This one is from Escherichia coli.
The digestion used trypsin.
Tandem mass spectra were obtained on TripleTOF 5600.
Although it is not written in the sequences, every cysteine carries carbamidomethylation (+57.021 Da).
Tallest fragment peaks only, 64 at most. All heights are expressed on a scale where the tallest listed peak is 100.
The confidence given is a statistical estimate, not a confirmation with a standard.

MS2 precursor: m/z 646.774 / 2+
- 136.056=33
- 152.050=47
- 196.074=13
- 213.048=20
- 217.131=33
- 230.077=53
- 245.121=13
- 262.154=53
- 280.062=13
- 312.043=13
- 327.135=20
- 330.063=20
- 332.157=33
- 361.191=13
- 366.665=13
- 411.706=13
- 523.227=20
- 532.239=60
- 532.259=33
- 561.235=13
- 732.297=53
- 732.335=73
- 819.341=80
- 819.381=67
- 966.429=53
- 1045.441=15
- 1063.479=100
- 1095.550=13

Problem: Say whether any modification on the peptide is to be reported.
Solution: No, none.

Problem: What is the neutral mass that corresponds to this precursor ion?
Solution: Multiplying (m/z − 1.00728) by 2 gives a neutral mass of 1291.533 Da.

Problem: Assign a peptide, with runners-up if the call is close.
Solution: NDPFSPEEDSR (confidence 99%)

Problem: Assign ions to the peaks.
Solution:
213.048: b2-NH3
230.077: b2
245.121: y2-NH3
262.154: y2
327.135: b3
366.665: y6++
523.227: y9-H2O++
532.239: y9++
561.235: b5
732.335: y6
819.341: y7
966.429: y8
1063.479: y9

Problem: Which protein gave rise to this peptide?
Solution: Esterase FrsA (frsA, Q8X7N7), residues 365 to 375.

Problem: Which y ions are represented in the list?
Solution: y2, y6, y7, y8 and y9.